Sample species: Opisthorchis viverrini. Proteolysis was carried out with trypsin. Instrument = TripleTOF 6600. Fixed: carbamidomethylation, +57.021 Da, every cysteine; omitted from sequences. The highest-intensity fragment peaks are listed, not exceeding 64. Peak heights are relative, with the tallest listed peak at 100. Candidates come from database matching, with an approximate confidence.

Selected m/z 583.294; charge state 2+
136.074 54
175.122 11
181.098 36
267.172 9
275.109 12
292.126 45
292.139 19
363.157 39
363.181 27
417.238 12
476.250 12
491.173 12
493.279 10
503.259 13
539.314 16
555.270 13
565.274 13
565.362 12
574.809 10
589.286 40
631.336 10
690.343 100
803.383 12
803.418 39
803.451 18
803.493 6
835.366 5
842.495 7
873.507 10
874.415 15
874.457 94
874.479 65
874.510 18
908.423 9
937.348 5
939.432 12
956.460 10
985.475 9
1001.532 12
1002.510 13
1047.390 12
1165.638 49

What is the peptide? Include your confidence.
{"YQAITGDLER": "very high"}

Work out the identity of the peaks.
690.343 → y6
874.457 → y8
136.074 → Imm-Y
292.126 → b2
589.286 → y5
363.157 → b3
803.418 → y7
1002.510 → y9
417.238 → y3
476.250 → b4
175.122 → y1
985.475 → y9-NH3

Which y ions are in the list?
y1, y3, y5, y6, y7, y8 and y9.

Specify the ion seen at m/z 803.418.
m/z 803.418 is due to y7, that is, the last 7 residues (ITGDLER), charge 1+.

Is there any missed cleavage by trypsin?
There are none.

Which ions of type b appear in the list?
b2, b3 and b4.